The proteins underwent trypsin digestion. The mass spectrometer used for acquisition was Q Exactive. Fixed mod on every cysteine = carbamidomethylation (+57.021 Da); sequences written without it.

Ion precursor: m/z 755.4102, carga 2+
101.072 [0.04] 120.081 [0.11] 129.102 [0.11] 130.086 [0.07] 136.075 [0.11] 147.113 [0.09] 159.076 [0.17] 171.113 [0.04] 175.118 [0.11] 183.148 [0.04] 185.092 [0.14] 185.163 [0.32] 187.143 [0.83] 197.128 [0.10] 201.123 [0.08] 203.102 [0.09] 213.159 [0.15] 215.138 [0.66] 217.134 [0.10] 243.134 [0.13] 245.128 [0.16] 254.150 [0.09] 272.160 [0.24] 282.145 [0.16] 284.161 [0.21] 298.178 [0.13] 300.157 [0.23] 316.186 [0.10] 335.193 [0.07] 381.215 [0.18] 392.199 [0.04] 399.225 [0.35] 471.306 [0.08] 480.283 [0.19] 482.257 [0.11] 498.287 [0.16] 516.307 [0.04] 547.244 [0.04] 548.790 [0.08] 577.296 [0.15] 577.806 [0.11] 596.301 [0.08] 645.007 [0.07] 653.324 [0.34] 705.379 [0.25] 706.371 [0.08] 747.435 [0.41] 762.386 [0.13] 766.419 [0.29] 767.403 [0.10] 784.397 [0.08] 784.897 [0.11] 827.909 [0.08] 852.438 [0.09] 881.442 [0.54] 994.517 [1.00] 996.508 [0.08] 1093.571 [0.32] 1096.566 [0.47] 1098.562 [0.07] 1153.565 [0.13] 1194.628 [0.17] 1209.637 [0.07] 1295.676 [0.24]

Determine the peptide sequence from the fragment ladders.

Since the precursor at m/z 755.4102 has charge 2+, its neutral mass is 1508.806 Da.

y series, reading in from the C-terminus, initial value water plus a proton (19.018):
y1 147.113: +128.095 = K
y3 335.193: +188.080 = possibly G + M, or S + T
y4 482.257: +147.064 = F
y5 596.301: +114.044 = N
y6 653.324: +57.023 = G
y7 766.419: +113.095 = L/I
y8 881.442: +115.023 = D
y9 994.517: +113.075 = L/I
y10 1093.571: +99.054 = V
y11 1194.628: +101.057 = T
y12 1295.676: +101.048 = T
Step from the final y ion to the whole peptide (MH+): 214.14 = possibly L/I + T

The b ladder begins at 1.007 (a proton) and is read from the N-terminus:
b2 215.138: +214.131 = possibly L/I + T
b3 316.186: +101.048 = T
b5 516.307: +200.121 = possibly L/I + S, or T + V

Sequence with mass gaps: {214.131}TTVLDLGNF{188.080}K. L stands for leucine or isoleucine, which have the same mass.

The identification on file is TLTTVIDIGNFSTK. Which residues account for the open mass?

TL weighs 214.132, for the gap of 214.131.
ST weighs 188.080, for the gap of 188.080.
Its calculated mass is 1508.809 Da, and the precursor gives 1508.806.

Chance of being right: 99%
Peak identities:
y1 147.11
y3 335.19
y4 482.26
y5 596.30
y6 653.32
y7 766.42
y8 881.44
y9 994.52
y10 1093.57
y11 1194.63
y12 1295.68
b2 215.14
b3 316.19
b5 516.31
y1-H2O 129.10
y1-NH3 130.09
b2-H2O 197.13
b3-H2O 298.18
b4-H2O 399.23
b5-H2O 498.29
a2 187.14
int. IG 171.11
int. TT-H2O 185.09
int. VI-CO 185.16
int. TV 201.12
int. TT 203.10
int. VI 213.16
immonium F 120.08